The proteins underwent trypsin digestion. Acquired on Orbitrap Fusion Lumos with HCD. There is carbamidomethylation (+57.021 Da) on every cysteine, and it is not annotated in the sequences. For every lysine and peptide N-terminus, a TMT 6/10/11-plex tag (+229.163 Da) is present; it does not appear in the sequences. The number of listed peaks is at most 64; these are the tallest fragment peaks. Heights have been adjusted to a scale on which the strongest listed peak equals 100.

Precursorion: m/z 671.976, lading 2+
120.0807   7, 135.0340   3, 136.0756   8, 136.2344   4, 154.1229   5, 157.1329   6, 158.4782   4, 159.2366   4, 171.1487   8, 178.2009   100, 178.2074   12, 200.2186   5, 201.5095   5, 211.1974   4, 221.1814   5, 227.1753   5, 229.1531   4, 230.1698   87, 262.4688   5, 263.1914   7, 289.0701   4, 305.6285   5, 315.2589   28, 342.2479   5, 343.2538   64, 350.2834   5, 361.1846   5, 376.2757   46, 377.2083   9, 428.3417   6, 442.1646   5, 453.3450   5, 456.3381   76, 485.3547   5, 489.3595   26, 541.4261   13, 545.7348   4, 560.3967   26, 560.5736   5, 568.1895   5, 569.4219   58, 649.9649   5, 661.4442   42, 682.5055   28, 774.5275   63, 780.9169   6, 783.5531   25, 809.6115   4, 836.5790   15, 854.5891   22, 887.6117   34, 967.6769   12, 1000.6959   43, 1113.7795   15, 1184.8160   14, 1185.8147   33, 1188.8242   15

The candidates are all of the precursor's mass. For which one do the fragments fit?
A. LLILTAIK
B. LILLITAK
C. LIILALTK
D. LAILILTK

Candidate A.

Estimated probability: 99%
Interpreted peaks: 230.1698 [cleaved tag], 456.3381 [b2], 343.2538 [b1], 774.5275 [y5], 569.4219 [b3], 376.2757 [y1], 1000.6959 [y7], 661.4442 [y4], 887.6117 [y6], 682.5055 [b4], 315.2589 [a1], 560.3967 [y3], 489.3595 [y2], 783.5531 [b5], 854.5891 [b6], 836.5790 [b6-H2O], 541.4261 [a3], 967.6769 [b7], 428.3417 [a2], 227.1753 [internal-LI]